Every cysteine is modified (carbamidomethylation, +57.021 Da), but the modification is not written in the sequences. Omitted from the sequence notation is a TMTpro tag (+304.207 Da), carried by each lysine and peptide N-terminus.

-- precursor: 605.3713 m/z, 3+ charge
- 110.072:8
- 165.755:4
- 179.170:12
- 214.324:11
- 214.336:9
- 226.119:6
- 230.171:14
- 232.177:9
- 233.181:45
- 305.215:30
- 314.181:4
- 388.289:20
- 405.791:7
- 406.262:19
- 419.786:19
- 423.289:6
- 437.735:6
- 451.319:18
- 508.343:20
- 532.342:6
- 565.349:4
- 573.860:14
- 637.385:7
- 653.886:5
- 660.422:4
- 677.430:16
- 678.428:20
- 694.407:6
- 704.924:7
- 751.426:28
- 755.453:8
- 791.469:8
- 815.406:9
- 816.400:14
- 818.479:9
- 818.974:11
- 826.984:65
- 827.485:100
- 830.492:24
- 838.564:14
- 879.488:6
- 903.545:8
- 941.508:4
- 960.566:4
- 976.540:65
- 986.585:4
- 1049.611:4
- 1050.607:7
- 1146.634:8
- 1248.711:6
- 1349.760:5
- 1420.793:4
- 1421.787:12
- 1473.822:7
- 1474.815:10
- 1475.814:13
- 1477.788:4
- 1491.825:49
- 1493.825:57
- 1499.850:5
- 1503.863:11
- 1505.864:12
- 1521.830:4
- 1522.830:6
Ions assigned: y1 +K 451.319, y2 +G 508.343, y3 +E 637.385, y4 +G 694.407, y5 +G 751.426, y6 +Q 879.488, y7 +P 976.540, y8^2 +K 704.924, b1 +T 406.262, b2 +K 838.564, b2^2 419.786, b4^2 +PQ 532.342, b7^2 +GGE 653.886, cleaved tag 305.215
Candidate: TKPQGGEGK
Assignment confidence: confident
Formula: C61[13C]21H139N15[15N]6O23 | Calculated mass: 1813.0879 Da | Organism: Homo sapiens | Observed mass: 1813.092 Da | Residues the ladder does not order: none

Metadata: The sample originates from Homo sapiens. Thermal proteome profiling of 20 childhood B cell precursor acute lymphoblastic leukemia cell lines was used to detect functional proteoform groups from peptide melting curves and to link proteoform thermal stability to drug sensitivity. Each TMTpro 16-plex set combines eight heating temperatures (41–63 °C) of two cell lines and was deeply fractionated by HiRIEF before LC-MS/MS. Sample details: material: cells; health: childhood B cell precursor acute lymphoblastic leukemia; extract: soluble protein after heat treatment; fraction: 55. Proteolytic enzyme: trypsin. Spectra were acquired by HCD fragmentation; the instrument was Q Exactive HF.